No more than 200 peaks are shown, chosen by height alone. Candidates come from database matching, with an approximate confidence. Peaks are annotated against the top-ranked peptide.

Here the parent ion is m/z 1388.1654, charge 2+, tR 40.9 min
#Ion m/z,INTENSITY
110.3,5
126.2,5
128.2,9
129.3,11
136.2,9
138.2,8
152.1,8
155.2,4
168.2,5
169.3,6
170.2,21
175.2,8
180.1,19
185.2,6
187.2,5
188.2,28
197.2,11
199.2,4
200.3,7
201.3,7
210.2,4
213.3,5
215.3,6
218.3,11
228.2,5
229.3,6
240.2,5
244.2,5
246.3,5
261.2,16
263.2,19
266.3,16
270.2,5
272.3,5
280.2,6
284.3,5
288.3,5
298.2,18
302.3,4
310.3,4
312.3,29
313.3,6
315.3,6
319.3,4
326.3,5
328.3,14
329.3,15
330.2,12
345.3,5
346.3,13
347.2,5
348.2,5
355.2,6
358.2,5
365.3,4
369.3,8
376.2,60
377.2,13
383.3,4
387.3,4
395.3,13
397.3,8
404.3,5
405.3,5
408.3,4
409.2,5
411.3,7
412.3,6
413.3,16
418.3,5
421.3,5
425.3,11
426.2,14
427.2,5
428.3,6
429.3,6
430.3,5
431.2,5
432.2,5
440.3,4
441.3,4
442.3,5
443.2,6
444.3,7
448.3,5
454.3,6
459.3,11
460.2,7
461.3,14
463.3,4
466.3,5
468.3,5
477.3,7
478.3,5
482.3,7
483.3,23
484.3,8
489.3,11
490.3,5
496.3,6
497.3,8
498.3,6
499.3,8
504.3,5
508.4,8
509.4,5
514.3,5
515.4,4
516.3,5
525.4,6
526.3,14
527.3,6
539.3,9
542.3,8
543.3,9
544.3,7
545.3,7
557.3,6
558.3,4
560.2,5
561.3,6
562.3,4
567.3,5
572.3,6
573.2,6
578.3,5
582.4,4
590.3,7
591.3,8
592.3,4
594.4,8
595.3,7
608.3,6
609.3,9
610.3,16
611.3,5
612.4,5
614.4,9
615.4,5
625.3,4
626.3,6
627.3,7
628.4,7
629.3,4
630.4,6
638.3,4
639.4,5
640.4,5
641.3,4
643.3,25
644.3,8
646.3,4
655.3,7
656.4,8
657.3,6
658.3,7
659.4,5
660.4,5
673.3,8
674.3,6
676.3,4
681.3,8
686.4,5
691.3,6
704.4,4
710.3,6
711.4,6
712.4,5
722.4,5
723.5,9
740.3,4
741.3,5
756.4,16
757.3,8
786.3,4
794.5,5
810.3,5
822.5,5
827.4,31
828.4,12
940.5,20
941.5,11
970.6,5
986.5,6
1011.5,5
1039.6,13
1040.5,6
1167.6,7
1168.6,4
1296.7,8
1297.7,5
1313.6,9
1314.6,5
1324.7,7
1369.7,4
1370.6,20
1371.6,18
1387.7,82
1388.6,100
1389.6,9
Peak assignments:
218.3	y2 +AK
346.3	y3 +Q
483.3	y4 +H
643.3	y5 +C(+57.02)
756.4	y6 +L
827.4	y7 +A
940.5	y8 +I
1039.6	y9 +V
1167.6	y10 +K
1296.7	y11 +E
261.2	b2 +LM(+15.99)
376.2	b3 +D
489.3	b4 +L
590.3	b5 +T
691.3	b6 +T
328.3	y3-H2O
329.3	y3-NH3
625.3	y5-H2O
626.3	y5-NH3
358.2	b3-H2O
572.3	b5-H2O
673.3	b6-H2O
461.3	a4
377.2	b3+i
484.3	y4+i
644.3	y5+i
757.3	y6+i
828.4	y7+i
941.5	y8+i
1040.5	y9+i
1168.6	y10+i
1297.7	y11+i
Suggested sequence: LM(+15.99)DLTTLNDDDTDEKVIALC(+57.02)HQAK
ID confidence: secure, 99%
Alternative assignments: none found
Mods: oxidation on M2 and carbamidomethylation on C20; Elemental formula: C115H191N31O44S2; Calculated monoisotopic mass: 2774.3103 Da; Precursor mass error: +2.2 ppm; Explained intensity: 24%; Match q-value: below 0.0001; Protein match: Deoxyribose-phosphate aldolase (deoC, Q8XB36); Residues: 14-37; Protein's organism: Escherichia coli; Measured neutral mass: 2774.316 Da; Order not shown by the fragments: L1-M2, L7-D13, A23-K24

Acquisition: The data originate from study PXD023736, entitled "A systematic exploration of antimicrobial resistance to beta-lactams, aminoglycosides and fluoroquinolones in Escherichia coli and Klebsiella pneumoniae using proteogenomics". Species of origin: Escherichia coli. Sample details: material: cell pellet; medium: Mueller-Hinton II broth; time: overnight culture. Protein cleavage by trypsin. MS2 spectra: HCD, acquired on Orbitrap Fusion Lumos. Fragment tolerance: 0.5 m/z.